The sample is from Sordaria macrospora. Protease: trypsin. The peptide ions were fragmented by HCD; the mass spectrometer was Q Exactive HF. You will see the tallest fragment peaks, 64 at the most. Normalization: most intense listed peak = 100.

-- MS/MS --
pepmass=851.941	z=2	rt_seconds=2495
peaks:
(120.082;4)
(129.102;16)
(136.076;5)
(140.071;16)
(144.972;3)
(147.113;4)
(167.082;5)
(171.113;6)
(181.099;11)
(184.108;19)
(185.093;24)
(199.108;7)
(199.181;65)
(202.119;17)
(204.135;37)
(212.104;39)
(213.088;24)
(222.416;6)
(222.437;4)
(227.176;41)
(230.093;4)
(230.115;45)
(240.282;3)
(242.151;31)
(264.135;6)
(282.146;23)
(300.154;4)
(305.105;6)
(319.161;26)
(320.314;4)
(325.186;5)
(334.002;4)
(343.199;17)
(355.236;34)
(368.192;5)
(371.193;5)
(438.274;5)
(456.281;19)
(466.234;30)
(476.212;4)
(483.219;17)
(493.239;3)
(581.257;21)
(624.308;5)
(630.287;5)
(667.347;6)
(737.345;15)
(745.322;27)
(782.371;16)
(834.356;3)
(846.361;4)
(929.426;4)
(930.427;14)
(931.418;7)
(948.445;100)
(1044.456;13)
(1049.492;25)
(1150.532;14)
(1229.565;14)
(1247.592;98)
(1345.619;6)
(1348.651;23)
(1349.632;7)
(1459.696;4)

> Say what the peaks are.
y(1)+ +K at 147.113, y(2)+ +G at 204.135, y(3)+ +N(deam) at 319.161, y(4)+ +F at 466.234, y(5)+ +D at 581.257, y(7)+ +GV at 737.345, y(9)+ +PN at 948.445, y(10)+ +T at 1049.492, y(11)+ +T at 1150.532, y(12)+ +P at 1247.592, y(12)++ at 624.308, y(13)+ +T at 1348.651, b(2)+ +IL at 227.176, b(3)+ +Q at 355.236, b(4)+ +T at 456.281, y(1)-H2O+ at 129.102, y(8)-NH3+ at 834.356, y(9)-H2O+ at 930.427, y(9)-NH3+ at 931.418, y(12)-H2O+ at 1229.565, y(14)-NH3+ at 1459.696, b(4)-H2O+ at 438.274, a(2)+ at 199.181, int TP-CO at 171.113, int TP-H2O at 181.099, int PN-CO at 184.108, int TP at 199.108, int QT-CO at 202.119, int PN at 212.104, int QT at 230.115, int LQ at 242.151, int TPT-H2O at 282.146, int TPT at 300.154, int LQT-H2O at 325.186, int LQT at 343.199, int PNGV at 368.192, int PNGVD at 483.219, int PNGVDF at 630.287, immonium F at 120.082

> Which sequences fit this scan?
ILQTPTTPNGVDFN(deam)GK
Certainty: very high, 99%